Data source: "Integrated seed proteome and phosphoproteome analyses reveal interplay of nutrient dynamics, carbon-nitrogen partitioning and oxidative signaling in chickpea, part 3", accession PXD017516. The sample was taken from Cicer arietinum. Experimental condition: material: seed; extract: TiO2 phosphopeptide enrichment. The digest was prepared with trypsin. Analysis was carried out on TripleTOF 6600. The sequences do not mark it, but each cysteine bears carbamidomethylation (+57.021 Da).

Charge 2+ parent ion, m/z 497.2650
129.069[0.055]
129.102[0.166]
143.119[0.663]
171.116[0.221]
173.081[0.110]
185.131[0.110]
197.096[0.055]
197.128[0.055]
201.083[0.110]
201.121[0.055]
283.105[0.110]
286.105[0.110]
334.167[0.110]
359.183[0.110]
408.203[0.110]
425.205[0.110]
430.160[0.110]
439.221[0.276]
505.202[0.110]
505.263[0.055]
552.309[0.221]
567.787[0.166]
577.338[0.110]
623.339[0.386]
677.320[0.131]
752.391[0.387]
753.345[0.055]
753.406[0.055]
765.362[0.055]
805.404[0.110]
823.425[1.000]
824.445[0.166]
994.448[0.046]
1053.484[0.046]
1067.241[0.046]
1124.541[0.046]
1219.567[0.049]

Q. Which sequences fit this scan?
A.
- GIAEAIYEK (confidence 99%)

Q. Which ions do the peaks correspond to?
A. 129.102: y1-H2O, 143.119: a2, 171.116: b2, 185.131: internal IA, 439.221: y3, 552.309: y4, 623.339: y5, 752.391: y6, 805.404: y7-H2O, 823.425: y7

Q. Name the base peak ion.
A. The peak at m/z 823.425 comes from y7, that is, the last 7 residues (AEAIYEK), charge 1+.